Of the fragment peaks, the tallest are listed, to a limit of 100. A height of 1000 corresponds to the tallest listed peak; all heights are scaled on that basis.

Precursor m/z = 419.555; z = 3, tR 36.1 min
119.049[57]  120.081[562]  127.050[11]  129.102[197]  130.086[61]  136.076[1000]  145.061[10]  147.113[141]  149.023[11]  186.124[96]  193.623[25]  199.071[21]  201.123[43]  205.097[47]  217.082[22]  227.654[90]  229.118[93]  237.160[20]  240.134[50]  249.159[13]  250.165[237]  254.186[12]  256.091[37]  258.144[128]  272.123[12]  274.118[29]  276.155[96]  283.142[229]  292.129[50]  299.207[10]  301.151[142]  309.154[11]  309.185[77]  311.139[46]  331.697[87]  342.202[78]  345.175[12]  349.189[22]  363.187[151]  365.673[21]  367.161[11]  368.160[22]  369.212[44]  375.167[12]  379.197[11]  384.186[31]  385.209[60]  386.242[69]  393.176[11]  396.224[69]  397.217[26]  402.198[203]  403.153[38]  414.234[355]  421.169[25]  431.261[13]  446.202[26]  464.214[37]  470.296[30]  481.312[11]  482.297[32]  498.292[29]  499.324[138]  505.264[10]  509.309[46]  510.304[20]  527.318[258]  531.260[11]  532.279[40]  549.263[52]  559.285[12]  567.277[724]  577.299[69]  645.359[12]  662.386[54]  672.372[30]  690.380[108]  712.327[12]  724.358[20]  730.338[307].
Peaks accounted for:
* 147.113 = y1
* 276.155 = y2
* 363.187 = y3
* 567.277 = y5
* 730.338 = y6
* 365.673 = y6 2+
* 186.124 = b2
* 301.151 = b3
* 414.234 = b4
* 527.318 = b5
* 690.380 = b6
* 129.102 = y1-H2O
* 130.086 = y1-NH3
* 258.144 = y2-H2O
* 345.175 = y3-H2O
* 402.198 = y4-H2O
* 549.263 = y5-H2O
* 712.327 = y6-H2O
* 283.142 = b3-H2O
* 396.224 = b4-H2O
* 509.309 = b5-H2O
* 672.372 = b6-H2O
* 386.242 = a4
* 499.324 = a5
* 662.386 = a6
* 127.050 = int GS-H2O
* 145.061 = int GS
* 199.071 = int SE-H2O
* 201.123 = int DL-CO
* 205.097 = int FG
* 217.082 = int SE
* 229.118 = int DL
* 274.118 = int FGS-H2O
* 292.129 = int FGS
* 311.139 = int YF
* 342.202 = int DLI
* 368.160 = int YFG
* 421.169 = int FGSE
* 470.296 = int KDLI
* 505.264 = int DLIY
* 120.081 = F immonium
* 136.076 = Y immonium
Hits:
1) GKDLIYFGSEK	confident, 99%
Mods: none; Explained intensity: 81%; Cleavages seen: 8 of 10; Protein: F-box/LRR-repeat protein 5 (FBXL5, Q9UKA1); Organism: Homo sapiens; Precursor neutral mass: 1255.643 Da

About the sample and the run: The sample comes from Homo sapiens. The protease used was trypsin. Peptide fragmentation: HCD.